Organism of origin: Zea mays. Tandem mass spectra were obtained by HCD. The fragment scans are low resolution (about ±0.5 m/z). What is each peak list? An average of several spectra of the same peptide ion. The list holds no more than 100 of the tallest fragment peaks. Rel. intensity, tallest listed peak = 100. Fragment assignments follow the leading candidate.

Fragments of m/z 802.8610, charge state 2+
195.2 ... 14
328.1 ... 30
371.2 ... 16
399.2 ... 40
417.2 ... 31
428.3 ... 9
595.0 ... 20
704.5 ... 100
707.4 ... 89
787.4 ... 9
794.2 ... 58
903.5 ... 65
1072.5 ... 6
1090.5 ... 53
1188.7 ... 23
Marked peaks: b3-H2O = 328.1 | b4-H2O = 399.2 | b4 = 417.2 | y12^2 = 595.0 | y8-NH3 = 787.4 | prec-H2O^2 = 794.2 | y9 = 903.5 | y11-NH3 = 1072.5 | y12 = 1188.7
First choice: ETDAVADVHSSGSSSR
Certainty: 60%